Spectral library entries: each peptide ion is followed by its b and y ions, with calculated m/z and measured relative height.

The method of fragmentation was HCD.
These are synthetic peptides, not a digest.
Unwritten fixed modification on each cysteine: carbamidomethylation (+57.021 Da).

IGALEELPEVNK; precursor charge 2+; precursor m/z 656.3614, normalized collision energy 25
[147.113 79] "y1"
[171.113 239] "b2"
[242.150 627] "b3"
[261.156 209] "y2"
[355.234 187] "b4"
[360.224 86] "y3"
[479.248 17] "y8^2+"
[484.277 163] "b5"
[489.267 42] "y4"
[535.790 101] "y9^2+"
[571.309 69] "y10^2+"
[586.320 999] "y5"
[599.819 59] "y11^2+"
[613.319 280] "b6"
[699.404 331] "y6"
[726.403 230] "b7"
[828.446 562] "y7"
[952.499 32] "b9"
[957.489 719] "y8"
[1051.567 43] "b10"
[1070.573 259] "y9"
[1141.610 85] "y10"
[1165.610 21] "b11"
[1198.631 225] "y11"

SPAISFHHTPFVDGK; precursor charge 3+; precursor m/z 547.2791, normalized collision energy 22
[147.113 14] "y1"
[185.092 250] "b2"
[204.134 404] "y2"
[256.129 259] "b3"
[319.161 21] "y3"
[331.679 41] "y6^2+"
[369.213 120] "b4"
[370.690 9] "b7^2+"
[382.203 29] "y7^2+"
[439.219 69] "b8^2+"
[450.732 94] "y8^2+"
[456.245 30] "b5"
[489.743 299] "b9^2+"
[519.262 58] "y9^2+"
[538.270 16] "b10^2+"
[565.298 10] "y5"
[592.796 81] "y10^2+"
[603.314 9] "b6"
[611.804 14] "b11^2+"
[636.312 675] "y11^2+"
[661.338 17] "b12^2+"
[662.351 249] "y6"
[692.854 441] "y12^2+"
[718.852 582] "b13^2+"
[728.373 999] "y13^2+"
[740.373 35] "b7"
[747.362 18] "b14^2+"
[763.398 60] "y7"
[776.899 62] "y14^2+"
[877.432 17] "b8"
[900.457 23] "y8"
[978.479 19] "b9"

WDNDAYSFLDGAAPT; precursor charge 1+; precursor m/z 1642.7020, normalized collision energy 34
[217.118 684] "y2"
[288.155 152] "y3"
[302.114 623] "b2"
[531.183 999] "b4"
[602.221 532] "b5"
[765.284 349] "b6"
[852.316 142] "b7"
[1112.468 121] "b9"

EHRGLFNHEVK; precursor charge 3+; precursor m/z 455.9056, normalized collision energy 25
[147.113 287] "y1"
[212.109 12] "b3^2+"
[240.619 7] "b4^2+"
[246.181 519] "y2"
[256.645 93] "y4^2+"
[267.109 83] "b2"
[297.161 69] "b5^2+"
[313.666 68] "y5^2+"
[370.696 86] "b6^2+"
[375.224 68] "y3"
[387.201 97] "y6^2+"
[423.210 18] "b3"
[427.717 86] "b7^2+"
[443.743 8] "y7^2+"
[472.253 25] "y8^2+"
[480.231 28] "b4"
[496.246 301] "b8^2+"
[512.283 168] "y4"
[550.304 159] "y9^2+"
[560.768 999] "b9^2+"
[593.315 70] "b5"
[610.302 409] "b10^2+"
[618.833 108] "y10^2+"
[626.326 220] "y5"
[740.384 46] "b6"
[773.394 102] "y6"
[854.427 91] "b7"
[886.478 7] "y7"
[943.500 10] "y8"
[991.486 7] "b8"

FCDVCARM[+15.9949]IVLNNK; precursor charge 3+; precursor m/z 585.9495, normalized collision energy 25
[147.113 16] "y1"
[261.156 22] "y2"
[308.106 195] "b2"
[375.199 23] "y3"
[423.133 81] "b3"
[455.189 11] "b7^2+"
[488.283 33] "y4"
[502.289 18] "y8^2+"
[522.202 17] "b4"
[528.707 18] "b8^2+"
[537.808 37] "y9^2+"
[585.249 22] "b9^2+"
[587.351 31] "y5"
[617.823 160] "y10^2+"
[634.783 16] "b10^2+"
[667.358 172] "y11^2+"
[682.232 3] "b5"
[691.325 5] "b11^2+"
[700.435 9] "y6"
[724.871 999] "y12^2+"
[748.346 4] "b12^2+"
[753.269 2] "b6"
[804.886 389] "y13^2+"
[847.471 5] "y7"
[1056.406 2] "b8"
[1169.490 3] "b9"
[1268.558 3] "b10"

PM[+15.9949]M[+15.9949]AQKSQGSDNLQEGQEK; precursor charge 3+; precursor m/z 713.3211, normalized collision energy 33
[147.113 316] "y1"
[245.095 820] "b2"
[276.155 556] "y2"
[461.235 999] "y4"
[590.278 817] "y5"
[591.227 486] "b5"
[597.250 562] "b11^2+"
[654.271 633] "b12^2+"
[710.813 427] "b13^2+"
[718.337 801] "y6"
[719.321 617] "b6"
[831.421 469] "y7"
[945.464 654] "y8"
[947.434 913] "y17^2+"
[1060.491 520] "y9"
[1204.544 504] "y11"
[1420.620 500] "b13"

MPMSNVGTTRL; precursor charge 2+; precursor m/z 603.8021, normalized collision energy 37
[132.102 182] "y1"
[229.101 275] "b2"
[360.141 133] "b3"
[538.282 92] "y10^2+"
[547.320 559] "y5"
[646.388 275] "y6"
[760.431 240] "y7"
[847.463 999] "y8"
[978.504 736] "y9"
[1075.556 406] "y10"

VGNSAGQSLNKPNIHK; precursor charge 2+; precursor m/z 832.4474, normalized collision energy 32
[271.140 144] "b3"
[284.172 680] "y2"
[358.172 79] "b4"
[397.256 92] "y3"
[429.209 195] "b5"
[608.352 999] "y5"
[618.346 186] "y11^2+"
[653.865 169] "y12^2+"
[697.381 193] "y13^2+"
[701.321 79] "b8"
[736.446 219] "y6"
[754.402 159] "y14^2+"
[759.395 255] "b15^2+"
[782.913 284] "y15^2+"
[814.405 172] "b9"
[850.489 364] "y7"
[928.448 90] "b10"
[963.573 195] "y8"
[1050.605 582] "y9"
[1056.543 110] "b11"
[1178.664 147] "y10"
[1235.686 635] "y11"
[1267.639 95] "b13"
[1306.723 234] "y12"
[1380.723 211] "b14"
[1393.755 105] "y13"

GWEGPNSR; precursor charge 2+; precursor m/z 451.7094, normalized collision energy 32
[175.119 58] "y1"
[237.127 49] "y4^2+"
[244.108 591] "b2"
[262.151 50] "y2"
[373.151 15] "b3"
[376.194 21] "y3"
[430.172 6] "b4"
[473.247 206] "y4"
[530.268 981] "y5"
[659.311 999] "y6"

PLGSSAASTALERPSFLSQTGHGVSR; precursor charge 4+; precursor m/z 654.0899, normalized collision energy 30
[175.119 138] "y1"
[211.144 999] "b2"
[262.151 60] "y2"
[268.166 548] "b3"
[278.154 220] "y5^2+"
[306.664 132] "y6^2+"
[355.198 168] "b4"
[357.188 149] "y7^2+"
[418.241 274] "y4"
[421.217 40] "y8^2+"
[442.230 85] "b5"
[464.733 180] "y9^2+"
[510.271 38] "y14^3+"
[513.267 61] "b6"
[521.275 98] "y10^2+"
[555.300 193] "y5"
[584.304 109] "b7"
[594.810 49] "y11^2+"
[612.321 334] "y6"
[621.328 95] "b13^2+"
[671.336 79] "b8"
[677.352 283] "y19^3+"
[686.852 85] "y13^2+"
[701.031 278] "y20^3+"
[713.369 399] "y7"
[713.370 399] "b15^2+"
[724.710 293] "y21^3+"
[753.721 329] "y22^3+"
[764.903 106] "y14^2+"
[772.384 144] "b9"
[782.731 209] "y23^3+"
[786.904 139] "b16^2+"
[801.739 951] "y24^3+"
[829.424 244] "y15^2+"
[841.427 136] "y8"
[843.446 144] "b17^2+"
[885.966 307] "y16^2+"
[886.963 158] "b18^2+"
[921.484 398] "y17^2+"
[928.460 189] "y9"
[972.008 382] "y18^2+"
[1015.524 742] "y19^2+"
[1051.043 511] "y20^2+"
[1086.561 181] "y21^2+"
[1130.078 98] "y22^2+"

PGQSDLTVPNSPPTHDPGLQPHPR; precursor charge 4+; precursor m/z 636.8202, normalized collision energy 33
[155.081 159] "b2"
[175.119 166] "y1"
[253.645 94] "y4^2+"
[272.172 173] "y2"
[283.140 238] "b3"
[370.172 73] "b4"
[409.231 48] "y3"
[451.254 237] "y8^2+"
[483.585 60] "y13^3+"
[485.199 383] "b5"
[506.283 619] "y4"
[577.297 174] "y10^2+"
[582.961 241] "y16^3+"
[598.283 189] "b6"
[627.821 275] "y11^2+"
[634.342 153] "y5"
[676.347 196] "y12^2+"
[687.361 168] "y19^3+"
[699.331 359] "b7"
[724.873 999] "y13^2+"
[768.389 489] "y14^2+"
[797.400 78] "y22^3+"
[798.399 152] "b8"
[816.407 83] "y23^3+"
[825.411 219] "y15^2+"
[873.937 778] "y16^2+"
[901.500 735] "y8"
[1016.527 80] "y9"
[1153.586 66] "y10"

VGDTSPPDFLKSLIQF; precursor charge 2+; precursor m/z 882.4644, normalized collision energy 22
[272.124 81] "b3"
[294.145 731] "y2"
[373.172 102] "b4"
[407.229 129] "y3"
[460.204 437] "b5"
[557.257 46] "b6"
[652.866 999] "y11^2+"
[679.354 31] "b13^2+"
[696.382 103] "y12^2+"
[735.440 111] "y6"
[735.896 129] "b14^2+"
[746.906 48] "y13^2+"
[799.925 854] "b15^2+"
[804.419 89] "y14^2+"
[848.524 79] "y7"
[916.405 37] "b9"
[995.592 82] "y8"
[1029.489 163] "b10"
[1207.672 133] "y10"
[1304.725 733] "y11"
[1357.700 168] "b13"
[1391.757 33] "y12"
[1470.784 510] "b14"